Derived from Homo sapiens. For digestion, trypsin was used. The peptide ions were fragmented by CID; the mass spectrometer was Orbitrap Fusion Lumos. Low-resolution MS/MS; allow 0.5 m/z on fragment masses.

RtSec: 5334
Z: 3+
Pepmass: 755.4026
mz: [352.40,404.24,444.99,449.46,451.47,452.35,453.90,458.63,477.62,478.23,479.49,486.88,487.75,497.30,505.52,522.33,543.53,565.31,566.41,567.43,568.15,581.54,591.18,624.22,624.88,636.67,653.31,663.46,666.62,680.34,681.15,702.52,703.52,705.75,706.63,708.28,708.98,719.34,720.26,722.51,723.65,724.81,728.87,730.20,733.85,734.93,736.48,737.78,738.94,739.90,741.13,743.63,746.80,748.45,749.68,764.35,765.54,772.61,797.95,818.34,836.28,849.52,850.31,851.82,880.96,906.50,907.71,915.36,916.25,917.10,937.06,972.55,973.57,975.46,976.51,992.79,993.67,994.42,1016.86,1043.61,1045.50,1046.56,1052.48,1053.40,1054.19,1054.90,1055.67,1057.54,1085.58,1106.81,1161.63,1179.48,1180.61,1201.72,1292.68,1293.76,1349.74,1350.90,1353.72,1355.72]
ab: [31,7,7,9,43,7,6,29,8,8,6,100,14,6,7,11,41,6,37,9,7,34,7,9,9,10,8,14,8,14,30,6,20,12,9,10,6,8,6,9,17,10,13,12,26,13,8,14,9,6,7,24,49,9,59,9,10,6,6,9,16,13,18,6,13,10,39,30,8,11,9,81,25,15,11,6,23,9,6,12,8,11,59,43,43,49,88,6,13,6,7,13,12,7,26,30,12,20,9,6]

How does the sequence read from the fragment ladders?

The precursor at m/z 755.4026, charge 3+, has a neutral mass of 2263.186 Da.

y ions in order from the C-terminus, measured from water plus a proton (19.018):
y1 451.47: +432.45 = K(+304.21)
y2 566.41: +114.94 = D
y3 703.52: +137.11 = H
y4 818.34: +114.82 = D
y5 915.36: +97.02 = P
y6 972.55: +57.19 = G
y7 1085.58: +113.03 = L/I
Intact peptide (MH+) less the final y ion: 1178.61 = a stretch that the mass alone does not identify

Reading from the N-terminal end, the b series starts at a proton (1.007):
b2 505.52: +504.51 = maybe A + E, or L/I + S, or T + V, after taking off the terminal +304.21; order not shown
b4 663.46: +157.94 = maybe A + S, or G + T; order not shown
b5 849.52: +186.06 = W
b6 906.50: +56.98 = G
b7 993.67: +87.17 = S
b8 1179.48: +185.81 = W
b9 1292.68: +113.20 = L/I
b10 1349.74: +57.06 = G

The steps fix [504.51][157.94]WGSWLGPDHDK[+304.2071], where a mass stands for residues that they leave open. Read L as L or I.

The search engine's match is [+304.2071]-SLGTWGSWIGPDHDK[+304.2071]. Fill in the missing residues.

Gap 504.51 -> [+304.2071]-SL (504.323)
Gap 157.94 -> GT (158.069)
The whole peptide comes to 2263.188 Da, against 2263.186 measured.

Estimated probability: 0.99
Peak labels: 486.88 = y6++; 972.55 = y6; 749.68 = p-H2O+++; 451.47 = y1; 543.53 = y7++; 907.71 = b14++; 566.41 = y2; 352.40 = y3++; 915.36 = y5; 1292.68 = b9; 973.57 = y6 isotope; 993.67 = b7; 703.52 = y3; 850.31 = b13++; 663.46 = b4; 680.34 = y9++; 1085.58 = y7; 849.52 = b5; 1179.48 = b8; 1349.74 = b10; 636.67 = y8++; 708.28 = y10++; 906.50 = b6; 818.34 = y4; 567.43 = y2 isotope; 937.06 = y14++; 916.25 = y5 isotope; 666.62 = b10-H2O++; 1161.63 = b8-H2O; 505.52 = b2; 452.35 = y1 isotope; 772.61 = b12-H2O++; 497.30 = b7++